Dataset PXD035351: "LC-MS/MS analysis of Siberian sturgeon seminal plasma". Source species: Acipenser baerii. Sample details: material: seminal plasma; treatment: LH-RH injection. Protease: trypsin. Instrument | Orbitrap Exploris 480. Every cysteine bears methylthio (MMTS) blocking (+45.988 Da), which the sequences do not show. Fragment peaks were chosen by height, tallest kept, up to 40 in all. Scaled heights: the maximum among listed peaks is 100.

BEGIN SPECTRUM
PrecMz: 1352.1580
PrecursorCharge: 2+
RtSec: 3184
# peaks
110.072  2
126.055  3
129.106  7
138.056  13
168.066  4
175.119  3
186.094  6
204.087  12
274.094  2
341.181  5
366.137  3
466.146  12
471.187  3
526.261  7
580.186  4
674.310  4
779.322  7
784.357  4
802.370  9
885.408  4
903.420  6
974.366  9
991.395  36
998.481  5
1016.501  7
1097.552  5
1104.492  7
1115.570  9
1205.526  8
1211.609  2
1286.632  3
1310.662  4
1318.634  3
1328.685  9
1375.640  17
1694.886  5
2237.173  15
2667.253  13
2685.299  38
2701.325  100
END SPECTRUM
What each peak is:
341.181 PDK internal
466.146 y4
471.187 b5-H2O
526.261 PDKAN internal
580.186 y5
674.310 b7
779.322 y7
784.357 b8-H2O
802.370 b8
885.408 b9-H2O
903.420 b9
974.366 y9-NH3
991.395 y9
998.481 b10-H2O
1016.501 b10
1097.552 b11-H2O
1104.492 y10
1115.570 b11
1205.526 y11
1211.609 b12-H2O
1286.632 y25-NH3^2
1310.662 b13-H2O
1318.634 y12
1328.685 b13
1375.640 y13
1694.886 b17-H2O
Proposed peptide: NADSTGKQTLVNVGLTLPDKANPCSN
Confidence: secure
Close rivals: none
Modifications: only the fixed ones
Molecular formula: C111H187N33O41S2
Calculated mass: 2702.3004 Da
Measured neutral mass: 2702.301 Da